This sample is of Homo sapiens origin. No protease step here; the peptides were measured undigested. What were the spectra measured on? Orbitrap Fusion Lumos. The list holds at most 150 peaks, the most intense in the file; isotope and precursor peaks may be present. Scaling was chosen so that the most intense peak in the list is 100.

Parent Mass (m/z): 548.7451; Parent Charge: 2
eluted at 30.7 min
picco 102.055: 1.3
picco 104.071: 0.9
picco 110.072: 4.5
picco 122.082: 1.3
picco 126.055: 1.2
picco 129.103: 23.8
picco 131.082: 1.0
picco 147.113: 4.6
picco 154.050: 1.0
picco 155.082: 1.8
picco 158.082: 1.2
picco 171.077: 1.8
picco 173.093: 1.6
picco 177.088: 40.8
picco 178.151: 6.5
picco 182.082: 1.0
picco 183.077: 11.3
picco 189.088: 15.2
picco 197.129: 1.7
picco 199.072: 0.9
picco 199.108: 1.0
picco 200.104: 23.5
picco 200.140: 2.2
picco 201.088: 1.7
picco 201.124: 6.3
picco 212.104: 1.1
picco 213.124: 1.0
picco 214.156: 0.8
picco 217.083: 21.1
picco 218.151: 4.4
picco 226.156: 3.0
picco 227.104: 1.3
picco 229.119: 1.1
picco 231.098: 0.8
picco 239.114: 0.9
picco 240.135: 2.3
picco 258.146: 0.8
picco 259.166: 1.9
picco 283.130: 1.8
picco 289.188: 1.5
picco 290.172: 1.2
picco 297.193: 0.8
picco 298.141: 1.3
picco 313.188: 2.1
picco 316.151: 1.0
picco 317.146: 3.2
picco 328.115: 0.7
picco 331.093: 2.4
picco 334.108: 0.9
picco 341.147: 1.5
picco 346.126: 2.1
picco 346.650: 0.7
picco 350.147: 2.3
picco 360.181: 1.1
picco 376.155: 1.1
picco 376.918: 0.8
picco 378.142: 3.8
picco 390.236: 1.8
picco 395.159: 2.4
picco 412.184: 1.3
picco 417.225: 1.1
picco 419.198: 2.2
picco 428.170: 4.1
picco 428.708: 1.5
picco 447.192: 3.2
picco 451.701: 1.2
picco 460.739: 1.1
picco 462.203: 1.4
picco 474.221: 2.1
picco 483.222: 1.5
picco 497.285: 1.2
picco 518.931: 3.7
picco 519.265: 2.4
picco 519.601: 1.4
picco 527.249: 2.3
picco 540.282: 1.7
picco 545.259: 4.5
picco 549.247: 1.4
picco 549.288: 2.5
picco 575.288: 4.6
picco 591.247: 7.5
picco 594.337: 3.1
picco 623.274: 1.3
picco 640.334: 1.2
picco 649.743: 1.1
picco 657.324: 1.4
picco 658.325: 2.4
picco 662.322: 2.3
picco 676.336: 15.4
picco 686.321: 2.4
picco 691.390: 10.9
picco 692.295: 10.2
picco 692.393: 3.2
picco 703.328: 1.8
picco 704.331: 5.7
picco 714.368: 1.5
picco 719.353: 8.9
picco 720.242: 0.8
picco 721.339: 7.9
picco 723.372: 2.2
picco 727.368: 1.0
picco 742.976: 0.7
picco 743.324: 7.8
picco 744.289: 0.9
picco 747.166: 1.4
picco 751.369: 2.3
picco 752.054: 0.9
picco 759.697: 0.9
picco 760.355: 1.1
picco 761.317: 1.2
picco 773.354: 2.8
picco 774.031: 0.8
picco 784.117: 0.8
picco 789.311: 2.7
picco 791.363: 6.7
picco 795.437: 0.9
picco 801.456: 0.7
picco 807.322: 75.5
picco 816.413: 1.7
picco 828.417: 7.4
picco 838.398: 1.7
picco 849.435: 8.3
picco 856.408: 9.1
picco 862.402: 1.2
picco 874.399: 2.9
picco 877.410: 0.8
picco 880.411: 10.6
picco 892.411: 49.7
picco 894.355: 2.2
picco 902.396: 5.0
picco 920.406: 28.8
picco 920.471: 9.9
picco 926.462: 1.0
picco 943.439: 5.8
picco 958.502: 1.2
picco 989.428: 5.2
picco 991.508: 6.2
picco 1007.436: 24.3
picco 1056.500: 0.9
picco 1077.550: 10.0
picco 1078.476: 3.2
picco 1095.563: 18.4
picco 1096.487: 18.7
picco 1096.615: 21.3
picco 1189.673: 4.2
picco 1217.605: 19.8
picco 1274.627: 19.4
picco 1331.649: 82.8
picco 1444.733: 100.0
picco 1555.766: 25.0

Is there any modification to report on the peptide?
Yes, record oxidation on M6.

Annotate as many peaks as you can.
[(807.322, "b7"), (892.411, "a8"), (177.088, "y2"), (920.406, "b8"), (1007.436, "b9"), (217.083, "b2"), (1096.487, "p"), (189.088, "a2"), (880.411, "y8"), (692.295, "b6"), (856.408, "b8-CH4SO"), (743.324, "b7-CH4SO"), (943.439, "b9-CH4SO"), (989.428, "b9-H2O"), (902.396, "b8-H2O"), (545.259, "b5"), (447.192, "AM[Oxidation]DI internal"), (789.311, "b7-H2O"), (395.159, "b7-H2O++"), (527.249, "b5-H2O"), (751.369, "y7"), (474.221, "b4"), (346.126, "b3"), (816.413, "y8-CH4SO"), (462.203, "KAM[Oxidation]D internal"), (623.274, "y6"), (102.055, "imm. E"), (298.141, "DIS-H2O internal"), (290.172, "y3"), (862.402, "y8-H2O"), (451.701, "b8-H2O++"), (376.155, "M[Oxidation]DI internal"), (316.151, "DIS internal"), (334.108, "AM[Oxidation]D internal"), (199.072, "b2-H2O"), (346.650, "b6++"), (328.115, "b3-H2O")]

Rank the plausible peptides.
SEEKAM[Oxidation]DISA [very strong]

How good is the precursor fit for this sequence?
A theoretical m/z of 548.7450 puts the error at +0.2 ppm.

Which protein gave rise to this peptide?
Centrosomal protein of 170 kDa (CEP170, Q5SW79), residues 160 to 169.

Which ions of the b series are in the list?
b2, b3, b4, b5, b6, b7, b8 and b9.